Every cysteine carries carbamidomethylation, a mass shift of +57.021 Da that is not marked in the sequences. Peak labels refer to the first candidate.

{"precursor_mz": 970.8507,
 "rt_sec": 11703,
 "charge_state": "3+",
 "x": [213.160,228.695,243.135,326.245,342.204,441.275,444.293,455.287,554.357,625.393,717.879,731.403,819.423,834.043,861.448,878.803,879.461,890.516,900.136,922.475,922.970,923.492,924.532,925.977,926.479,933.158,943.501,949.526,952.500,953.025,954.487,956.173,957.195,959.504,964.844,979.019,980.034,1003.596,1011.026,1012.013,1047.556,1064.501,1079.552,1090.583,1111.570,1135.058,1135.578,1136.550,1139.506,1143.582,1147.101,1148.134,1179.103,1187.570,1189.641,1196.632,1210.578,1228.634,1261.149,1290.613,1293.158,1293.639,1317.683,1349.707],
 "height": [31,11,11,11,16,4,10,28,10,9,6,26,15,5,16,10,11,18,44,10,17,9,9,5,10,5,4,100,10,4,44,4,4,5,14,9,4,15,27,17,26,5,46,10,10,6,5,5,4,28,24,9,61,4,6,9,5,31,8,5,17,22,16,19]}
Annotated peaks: 444.293 = y4, 731.403 = y7, 1064.501 = y10, 717.879 = y13²⁺, 861.448 = y16²⁺, 925.977 = y17²⁺, 954.487 = y18²⁺, 1011.026 = y19²⁺, 1079.552 = y20²⁺, 1143.582 = y21²⁺, 1179.103 = y22²⁺, 1228.634 = y23²⁺, 1293.158 = y24²⁺, 1349.707 = y25²⁺, 900.136 = y25³⁺, 933.158 = y26³⁺, 213.160 = b2, 326.245 = b3, 455.287 = b4, 554.357 = b5, 625.393 = b6, 890.516 = b8, 1003.596 = b9, 1090.583 = b20²⁺, 979.019 = y19-CH4SO²⁺, 1047.556 = y20-CH4SO²⁺, 1135.058 = y21-NH3²⁺, 1147.101 = y22-CH4SO²⁺, 1196.632 = y23-CH4SO²⁺, 949.526 = prec-CH4SO³⁺, 964.844 = prec-H2O³⁺, 243.135 = int(LE), 342.204 = int(VLE), 441.275 = int(VLEV), 926.479 = y17²⁺ M+1
Sequence: LVLEVAQHLGESTVRTIAM[Oxidation]DGTEGLVR, very strong, 99%
Elemental formula: C124H212N36O42S
Monoisotopic mass: 2909.5281 Da
Mass error: +0.8 ppm
Cleavages seen: 15 of 26
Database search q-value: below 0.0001
Observed mass: 2909.530 Da

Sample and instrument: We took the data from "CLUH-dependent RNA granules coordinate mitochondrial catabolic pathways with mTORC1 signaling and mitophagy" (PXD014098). The sample was obtained from Mus musculus. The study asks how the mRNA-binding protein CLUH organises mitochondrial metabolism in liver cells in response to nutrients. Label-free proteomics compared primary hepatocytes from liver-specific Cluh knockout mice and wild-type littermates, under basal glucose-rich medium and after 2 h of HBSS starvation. The sample: material: primary hepatocytes; genotype: liver-specific Cluh knockout. Proteins were subjected to digestion with trypsin. Spectra were acquired by HCD fragmentation; the instrument was Q Exactive.